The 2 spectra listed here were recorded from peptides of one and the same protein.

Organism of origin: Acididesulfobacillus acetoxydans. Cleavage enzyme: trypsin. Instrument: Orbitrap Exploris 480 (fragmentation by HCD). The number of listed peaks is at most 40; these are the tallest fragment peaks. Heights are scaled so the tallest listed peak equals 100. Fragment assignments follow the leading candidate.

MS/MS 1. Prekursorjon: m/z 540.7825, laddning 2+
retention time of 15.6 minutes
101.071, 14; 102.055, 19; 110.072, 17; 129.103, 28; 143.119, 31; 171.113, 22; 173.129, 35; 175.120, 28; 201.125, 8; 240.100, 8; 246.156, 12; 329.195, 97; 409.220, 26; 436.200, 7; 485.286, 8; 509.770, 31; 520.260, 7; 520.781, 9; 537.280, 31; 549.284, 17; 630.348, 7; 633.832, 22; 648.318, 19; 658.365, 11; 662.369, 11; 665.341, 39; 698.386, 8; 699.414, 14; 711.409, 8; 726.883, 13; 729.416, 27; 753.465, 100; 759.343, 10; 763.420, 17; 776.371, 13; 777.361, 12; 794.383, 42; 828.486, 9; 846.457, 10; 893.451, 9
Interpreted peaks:
143.119  a2
171.113  b2
175.120  y1
436.200  y4
485.286  y5-64
549.284  y5
662.369  y6
699.414  y7-64
763.420  y7
846.457  y8-64
Possible identities:
* AVM[Oxidation]TLLM[Oxidation]GGR	0.99
Likely co-fragmented peptide: VKLTSEAVEQQYAR, charge 3, m/z 541.29; its peaks: y2 246.156, y3 409.220, y4 537.280, y5 665.341, b7 729.416, y6 794.383, b8 828.486, y7 893.451

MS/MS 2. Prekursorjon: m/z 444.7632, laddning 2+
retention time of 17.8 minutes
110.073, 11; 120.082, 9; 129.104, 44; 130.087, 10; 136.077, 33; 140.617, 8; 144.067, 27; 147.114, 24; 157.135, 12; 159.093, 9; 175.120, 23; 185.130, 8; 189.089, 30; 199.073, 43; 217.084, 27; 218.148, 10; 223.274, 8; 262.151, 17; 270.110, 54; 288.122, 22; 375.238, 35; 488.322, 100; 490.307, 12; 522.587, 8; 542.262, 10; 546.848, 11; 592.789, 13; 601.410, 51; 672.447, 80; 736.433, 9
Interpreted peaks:
157.135  internal-AI-28
175.120  y1
185.130  internal-AI
189.089  a2
199.073  b2-18
217.084  b2
262.151  y2
270.110  b3-18
288.122  b3
375.238  y3
488.322  y4
601.410  y5
672.447  y6
Possible identities:
* DTAIILSR	0.99

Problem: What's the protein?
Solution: Aspartate carbamoyltransferase (DEACI_0289, A0A8S0Y0B3).

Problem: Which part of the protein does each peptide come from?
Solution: DTAIILSR (93-100), AVMTLLMGGR (326-335).

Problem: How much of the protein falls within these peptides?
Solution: In residues: 18 of 335, or 5%.